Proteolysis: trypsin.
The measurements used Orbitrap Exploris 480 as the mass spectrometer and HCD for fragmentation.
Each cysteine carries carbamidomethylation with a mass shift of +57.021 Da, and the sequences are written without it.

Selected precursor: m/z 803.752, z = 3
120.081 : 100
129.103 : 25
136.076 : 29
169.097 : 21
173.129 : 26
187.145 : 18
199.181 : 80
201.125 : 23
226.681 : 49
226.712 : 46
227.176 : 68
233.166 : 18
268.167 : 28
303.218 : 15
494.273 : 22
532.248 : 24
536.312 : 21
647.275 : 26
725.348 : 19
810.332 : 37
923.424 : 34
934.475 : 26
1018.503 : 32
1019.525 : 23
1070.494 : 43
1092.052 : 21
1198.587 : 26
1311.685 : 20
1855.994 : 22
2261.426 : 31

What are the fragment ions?
532.25 y4 | 647.28 y5 | 810.33 y6 | 923.42 y7 | 1070.49 y8 | 1198.59 y9 | 1311.69 y10 | 934.48 y15++ | 1018.50 y17++ | 1092.05 y18++ | 227.18 b2 | 199.18 a2 | 169.10 internal PA | 268.17 internal PAV | 120.08 Imm-F | 136.08 Imm-Y

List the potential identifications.
  LLFPAVDDNLLKFLYDDNQR, 99%